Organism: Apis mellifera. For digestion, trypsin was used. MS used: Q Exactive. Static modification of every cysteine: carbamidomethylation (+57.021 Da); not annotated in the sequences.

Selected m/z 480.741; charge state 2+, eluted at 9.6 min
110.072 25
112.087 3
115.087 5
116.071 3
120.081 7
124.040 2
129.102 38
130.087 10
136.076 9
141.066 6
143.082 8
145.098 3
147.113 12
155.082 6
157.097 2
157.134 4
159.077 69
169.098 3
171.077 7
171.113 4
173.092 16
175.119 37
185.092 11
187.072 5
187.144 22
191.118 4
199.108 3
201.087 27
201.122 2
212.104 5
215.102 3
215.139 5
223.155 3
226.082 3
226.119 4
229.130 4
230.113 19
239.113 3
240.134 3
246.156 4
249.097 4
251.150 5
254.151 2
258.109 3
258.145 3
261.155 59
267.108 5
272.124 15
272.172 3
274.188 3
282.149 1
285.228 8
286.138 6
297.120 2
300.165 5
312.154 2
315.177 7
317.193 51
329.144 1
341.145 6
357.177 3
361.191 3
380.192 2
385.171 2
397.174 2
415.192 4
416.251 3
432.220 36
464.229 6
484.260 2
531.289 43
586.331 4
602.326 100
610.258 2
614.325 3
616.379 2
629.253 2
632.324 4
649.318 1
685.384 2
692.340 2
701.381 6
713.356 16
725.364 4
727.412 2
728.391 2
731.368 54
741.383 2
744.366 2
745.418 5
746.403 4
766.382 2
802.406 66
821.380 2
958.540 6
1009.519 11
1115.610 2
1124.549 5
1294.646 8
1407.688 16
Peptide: SAAEAVDAAR [99%]
Mods: none | Elemental formula: C38H65N13O16 | Monoisotopic mass: 959.4672 Da | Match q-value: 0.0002 | Protein: dihydropyrimidinase (LOC102654653, A0A7M7GTS1) | Residues: 261-270 | Taxon: Apis mellifera | Observed mass: 959.467 Da | Order not shown by the fragments: S1-A2
Fragment matches: 602.326 [y6], 159.077 [b2], 802.406 [y8], 731.368 [y7], 317.193 [y3], 531.289 [y5], 175.119 [y1], 432.220 [y4], 201.087 [int(AE)], 230.113 [b3], 173.092 [int(AE-CO)], 713.356 [y7-H2O], 272.124 [int(AAE)], 143.082 [int(AA)], 141.066 [b2-H2O], 286.138 [int(AVD)], 341.145 [b4-H2O], 115.087 [int(AA-CO)], 187.072 [int(DA)], 300.165 [y3-NH3], 212.104 [b3-H2O], 415.192 [y4-NH3], 229.130 [y2-NH3], 246.156 [y2], 171.113 [int(AV)], 215.102 [int(VD)], 112.087 [imm(R-NH3)], 357.177 [int(AVDA)], 258.109 [int(DAA)]
Probably co-isolated: HELDGTMR [z=2] - 267.108 [b2], 380.192 [b3], 464.229 [y4], 692.340 [y6], 821.380 [y7]